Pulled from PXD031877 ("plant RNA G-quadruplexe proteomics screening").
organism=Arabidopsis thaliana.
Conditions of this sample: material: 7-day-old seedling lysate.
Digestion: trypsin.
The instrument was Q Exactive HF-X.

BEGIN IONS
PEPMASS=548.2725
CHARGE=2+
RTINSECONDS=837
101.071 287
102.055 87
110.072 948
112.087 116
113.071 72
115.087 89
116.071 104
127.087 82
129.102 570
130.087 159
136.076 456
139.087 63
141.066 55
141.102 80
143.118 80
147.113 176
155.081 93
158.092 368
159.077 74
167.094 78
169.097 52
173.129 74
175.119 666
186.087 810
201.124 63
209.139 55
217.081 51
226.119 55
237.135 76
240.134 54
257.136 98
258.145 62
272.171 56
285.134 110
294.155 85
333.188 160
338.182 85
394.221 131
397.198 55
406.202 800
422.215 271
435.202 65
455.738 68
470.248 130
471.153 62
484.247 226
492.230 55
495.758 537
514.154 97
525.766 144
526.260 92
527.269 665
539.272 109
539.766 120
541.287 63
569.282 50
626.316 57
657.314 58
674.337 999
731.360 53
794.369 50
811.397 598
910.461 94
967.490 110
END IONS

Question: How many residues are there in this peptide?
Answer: A total of 10 residues.

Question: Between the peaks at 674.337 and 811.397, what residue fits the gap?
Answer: The residue matching the gap of 137.060 is histidine (H), residue mass 137.059.

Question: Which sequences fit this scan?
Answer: (cam)-AGVHFGHGTR, probability 90%

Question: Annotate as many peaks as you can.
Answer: [(175.12, "y1 +R"), (333.19, "y3 +GT"), (470.25, "y4 +H"), (527.27, "y5 +G"), (674.34, "y6 +F"), (811.40, "y7 +H"), (406.20, "y7++"), (910.46, "y8 +V"), (455.74, "y8++"), (967.49, "y9 +G"), (484.25, "y9++"), (186.09, "b2 +(cam)-AG"), (422.22, "b4 +VH"), (569.28, "b5 +F"), (657.31, "y6-NH3"), (794.37, "y7-NH3"), (397.20, "y7-H2O++"), (101.07, "a1"), (158.09, "a2"), (394.22, "a4"), (541.29, "a5"), (539.27, "prec-H2O++"), (539.77, "prec-NH3++"), (141.07, "internal GT-H2O"), (159.08, "internal GT"), (209.14, "internal VH-CO"), (237.14, "internal VH"), (285.13, "internal HF"), (294.16, "internal GVH"), (110.07, "H immonium"), (112.09, "R-NH3 immonium")]

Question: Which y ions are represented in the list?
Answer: y1, y3, y4, y5, y6, y7, y8 and y9.

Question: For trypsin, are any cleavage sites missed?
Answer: Missed cleavages: none.

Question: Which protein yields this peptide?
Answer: Small ribosomal subunit protein uS2c (rps2, P56797), residues 16 to 25; the same sequence is also encoded elsewhere (other genes: 1).

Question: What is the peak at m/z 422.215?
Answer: m/z 422.215 is labelled b4, which refers to the first 4 residues (AGVH), charge 1+.